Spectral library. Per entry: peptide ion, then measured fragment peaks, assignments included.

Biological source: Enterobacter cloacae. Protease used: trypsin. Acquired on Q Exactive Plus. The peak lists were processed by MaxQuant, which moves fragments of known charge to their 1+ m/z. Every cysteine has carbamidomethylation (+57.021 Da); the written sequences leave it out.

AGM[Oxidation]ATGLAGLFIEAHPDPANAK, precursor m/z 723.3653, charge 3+
157.134, 96 <internal LA-CO>
171.113, 66 <internal GL>
175.120, 119
185.128, 67 <internal LA>
186.124, 229
205.064, 71 <internal GM[Oxidation]>
212.104, 105 <b3-CH4SO>
214.119, 141
218.150, 85 <y2>
219.081, 81 <internal M[Oxidation]A>
242.150, 220 <internal GLA>
276.102, 404 <b3>
283.140, 91 <b4-CH4SO>
285.191, 89
313.187, 115
332.193, 94 <y3>
347.139, 98 <b4>
384.189, 67 <b5-CH4SO>
400.184, 71
500.285, 999 <y5>
507.200, 80
578.235, 76
651.302, 118
691.316, 118
694.393, 130
695.350, 95
712.365, 764 <y7>
731.334, 215
758.403, 152
768.410, 72
788.404, 70
810.380, 82
820.362, 156
822.403, 157
823.426, 166
839.448, 74
849.427, 311 <y8>
860.953, 253 <y17++>
894.474, 323
907.453, 88
920.460, 282 <y9>
933.447, 184
935.483, 85
965.438, 170
980.486, 83
1009.547, 66
1023.513, 288
1046.530, 167
1049.508, 429 <y10>
1053.525, 67
1070.584, 96
1136.600, 199
1162.590, 338 <y11>
1221.631, 107
1232.602, 176
1264.652, 100
1309.655, 569 <y12>
1479.756, 127 <y14>
1479.768, 351
1550.797, 503 <y15>
1623.811, 70
1664.887, 67
1821.952, 189 <y18>
1892.988, 115 <y19>
Estimated confidence: 99%